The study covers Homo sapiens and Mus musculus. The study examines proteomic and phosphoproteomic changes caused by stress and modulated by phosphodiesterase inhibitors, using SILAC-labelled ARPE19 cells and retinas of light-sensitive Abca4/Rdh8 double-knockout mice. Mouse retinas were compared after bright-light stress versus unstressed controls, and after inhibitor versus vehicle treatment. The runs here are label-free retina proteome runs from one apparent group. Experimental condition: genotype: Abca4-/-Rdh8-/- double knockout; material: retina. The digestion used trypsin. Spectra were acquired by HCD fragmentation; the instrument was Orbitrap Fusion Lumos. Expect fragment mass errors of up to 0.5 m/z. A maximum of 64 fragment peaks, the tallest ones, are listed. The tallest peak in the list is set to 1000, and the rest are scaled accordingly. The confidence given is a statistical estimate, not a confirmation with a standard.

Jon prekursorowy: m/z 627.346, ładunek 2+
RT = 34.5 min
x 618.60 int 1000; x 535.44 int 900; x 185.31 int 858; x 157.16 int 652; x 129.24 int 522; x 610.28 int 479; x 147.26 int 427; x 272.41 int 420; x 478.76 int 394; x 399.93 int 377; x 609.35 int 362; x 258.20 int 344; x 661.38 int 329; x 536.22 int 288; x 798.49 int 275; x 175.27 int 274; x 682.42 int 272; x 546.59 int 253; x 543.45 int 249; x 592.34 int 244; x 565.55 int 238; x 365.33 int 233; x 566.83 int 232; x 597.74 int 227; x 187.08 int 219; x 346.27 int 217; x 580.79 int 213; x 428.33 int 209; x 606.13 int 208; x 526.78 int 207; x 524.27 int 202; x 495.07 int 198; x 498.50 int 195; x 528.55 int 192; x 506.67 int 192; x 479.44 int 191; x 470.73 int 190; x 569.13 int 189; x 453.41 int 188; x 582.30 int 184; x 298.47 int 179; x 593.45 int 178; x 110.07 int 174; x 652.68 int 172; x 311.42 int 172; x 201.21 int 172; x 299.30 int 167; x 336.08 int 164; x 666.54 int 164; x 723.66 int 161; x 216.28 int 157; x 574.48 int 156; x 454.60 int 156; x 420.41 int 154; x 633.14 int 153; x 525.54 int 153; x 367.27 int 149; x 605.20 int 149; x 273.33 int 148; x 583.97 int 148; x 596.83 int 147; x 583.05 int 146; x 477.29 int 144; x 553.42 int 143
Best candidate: ALLSAHDTVAQK (99%)
Mods: none
Molecular formula: C54H92N16O18
Explained intensity: 41%
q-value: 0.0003
From protein: MAGUK p55 subfamily member 4 (Mpp4, Q6P7F1)
Protein's organism: Mus musculus
Neutral mass: 1252.677 Da
Fragment matches: 147.26 [y1]; 346.27 [y3]; 546.59 [y5]; 661.38 [y6]; 798.49 [y7]; 399.93 [y7²⁺]; 478.76 [y9²⁺]; 535.44 [y10²⁺]; 185.31 [b2]; 298.47 [b3]; 129.24 [y1-H2O]; 367.27 [b4-H2O]; 157.16 [a2]; 428.33 [a5 or y4-NH3]; 618.60 [parent-H2O²⁺]; 110.07 [H immonium]